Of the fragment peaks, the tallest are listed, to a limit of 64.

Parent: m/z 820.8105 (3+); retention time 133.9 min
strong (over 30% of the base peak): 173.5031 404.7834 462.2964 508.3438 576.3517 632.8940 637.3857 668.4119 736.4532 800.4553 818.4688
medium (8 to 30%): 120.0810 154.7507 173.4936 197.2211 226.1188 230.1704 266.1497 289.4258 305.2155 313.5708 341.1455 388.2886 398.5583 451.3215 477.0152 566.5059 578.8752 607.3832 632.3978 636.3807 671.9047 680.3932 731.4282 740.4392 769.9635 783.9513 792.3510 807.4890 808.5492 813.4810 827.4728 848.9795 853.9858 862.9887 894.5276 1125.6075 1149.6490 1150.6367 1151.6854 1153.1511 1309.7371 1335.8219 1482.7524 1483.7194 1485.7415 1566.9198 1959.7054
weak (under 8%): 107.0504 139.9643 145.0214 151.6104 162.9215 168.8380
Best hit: (tmtpro)-K(tmtpro)ADIDLASGSSAVEGK(tmtpro) (prob. 99%)
Molecular formula: C88[13C]21H185N21[15N]6O35; Share of listed intensity explained: 58%; Bond coverage: 12 of 15; Protein match: OTU domain-containing protein 4 (Otud4, B2RRE7); Measured neutral mass: 2459.410 Da
Identified fragments:
451.3215 y1
508.3438 y2
637.3857 y3
736.4532 y4
807.4890 y5
894.5276 y6
1125.6075 y9
1309.7371 y11
808.5492 b2
404.7834 b2 2+
462.2964 b3 2+
1151.6854 b5
576.3517 b5 2+
632.8940 b6 2+
1335.8219 b7
668.4119 b7 2+
740.4392 b9 2+
1566.9198 b10
783.9513 b10 2+
827.4728 b11 2+
862.9887 b12 2+
731.4282 b9-H2O 2+
818.4688 b11-H2O 2+
853.9858 b12-H2O 2+
305.2155 tag ion

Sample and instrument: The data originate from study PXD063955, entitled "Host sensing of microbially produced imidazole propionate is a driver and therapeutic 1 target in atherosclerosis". In terms of species, the sample is from Mus musculus. Digestion was done with trypsin. Data were collected with HCD fragmentation on Orbitrap Fusion.